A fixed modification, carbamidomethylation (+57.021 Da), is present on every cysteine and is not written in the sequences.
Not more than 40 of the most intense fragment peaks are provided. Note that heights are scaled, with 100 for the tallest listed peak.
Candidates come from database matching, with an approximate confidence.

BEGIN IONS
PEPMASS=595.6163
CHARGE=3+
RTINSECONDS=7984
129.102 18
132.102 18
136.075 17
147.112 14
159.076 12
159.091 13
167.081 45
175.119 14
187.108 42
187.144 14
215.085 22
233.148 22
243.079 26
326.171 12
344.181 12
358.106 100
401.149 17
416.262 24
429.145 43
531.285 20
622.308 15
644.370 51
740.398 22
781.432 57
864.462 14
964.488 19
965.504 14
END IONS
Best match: (pyro)-QMDAIDVTM(ox)HLDQLR - almost certain, 99%
PTMs: cyclisation to pyroglutamate on the N-terminus and oxidation on M9
Theoretical neutral mass: 1783.8233 Da
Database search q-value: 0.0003
Order not shown by the fragments: Q1-M2, D6-M9, Q13-L14
Fragment annotation: y1 at 175.119, a2 at 215.085, b2 at 243.079, b3 at 358.106, a4 at 401.149, y3 at 416.262, b4 at 429.145, y4 at 531.285, y10++ at 622.308, y5 at 644.370, y6 at 781.432, y7-CH4SO at 864.462

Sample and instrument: Peptides were produced with trypsin as the protease. The spectra were recorded on Q Exactive Plus.